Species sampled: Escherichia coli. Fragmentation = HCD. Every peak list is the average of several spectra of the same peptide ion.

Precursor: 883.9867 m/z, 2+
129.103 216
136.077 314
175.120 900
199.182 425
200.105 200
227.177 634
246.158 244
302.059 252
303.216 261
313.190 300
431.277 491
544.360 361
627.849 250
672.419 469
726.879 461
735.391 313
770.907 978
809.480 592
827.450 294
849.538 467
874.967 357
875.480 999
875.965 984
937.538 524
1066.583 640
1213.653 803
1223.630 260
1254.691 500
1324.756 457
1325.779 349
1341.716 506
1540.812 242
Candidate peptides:
1) LLAQQFEQHQIQKR (99%)
Formula: C78H127N25O22; Calculated monoisotopic mass: 1765.9588 Da; Matched intensity: 71%; Source protein: tRNA pseudouridine synthase C (truC, P0AA41); Protein positions: 72-85; Species: Escherichia coli
Fragment ions: 875.480 (precursor-NH3^2), 770.907 (y12^2), 175.120 (y1), 1213.653 (y9), 1066.583 (y8), 227.177 (b2), 809.480 (y6), 937.538 (y7), 1341.716 (y10), 431.277 (y3), 672.419 (y5), 726.879 (y11-NH3^2), 199.182 (a2), 544.360 (y4), 735.391 (y11^2), 313.190 (int(LAQ)), 827.450 (y13^2), 303.216 (y2), 1223.630 (b10), 1540.812 (y12), 200.105 (int(AQ))